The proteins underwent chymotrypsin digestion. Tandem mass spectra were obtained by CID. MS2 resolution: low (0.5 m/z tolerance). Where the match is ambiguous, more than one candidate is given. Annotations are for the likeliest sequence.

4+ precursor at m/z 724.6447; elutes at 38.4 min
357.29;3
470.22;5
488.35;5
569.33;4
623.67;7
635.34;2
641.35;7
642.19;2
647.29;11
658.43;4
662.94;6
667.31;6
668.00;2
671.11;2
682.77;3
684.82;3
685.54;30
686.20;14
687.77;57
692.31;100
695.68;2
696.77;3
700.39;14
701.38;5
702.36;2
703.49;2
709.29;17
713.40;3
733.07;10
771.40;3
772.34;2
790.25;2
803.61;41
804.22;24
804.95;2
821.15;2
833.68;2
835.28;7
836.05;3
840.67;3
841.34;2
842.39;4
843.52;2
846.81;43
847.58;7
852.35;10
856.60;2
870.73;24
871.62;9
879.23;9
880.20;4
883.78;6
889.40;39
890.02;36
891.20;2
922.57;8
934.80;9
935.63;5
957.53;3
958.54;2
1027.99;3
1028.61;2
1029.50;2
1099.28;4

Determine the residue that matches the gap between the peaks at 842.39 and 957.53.
The match is aspartate (D): gap 115.14, residue mass 115.03.

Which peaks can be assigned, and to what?
488.35 [y4], 700.39 [y6 +PD], 771.40 [y7 +A], 842.39 [y8 +A], 957.53 [y9 +D], 1028.61 [y10 +A], 870.73 [b17++], 934.80 [b18++ +K], 647.29 [b19+++ +A], 709.29 [b21+++ +DA], 733.07 [b22+++ +A], 803.61 [b24+++ +PD], 846.81 [b25+++ +E], 889.40 [b26+++ +K], 667.31 [b6-NH3], 685.54 [b13++ or b20+++], 701.38 [y6 isotope], 772.34 [y7 isotope], 843.52 [y8 isotope], 958.54 [y9 isotope]

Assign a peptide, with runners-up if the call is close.
VAVEERKAAGSRDVSLAKADAAPDEKVL
Match confidence: 99%

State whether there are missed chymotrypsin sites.
n = 1; after L16.

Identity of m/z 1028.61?
The identity of the m/z 1028.61 peak is y10: the last 10 residues (ADAAPDEKVL), charge 1+.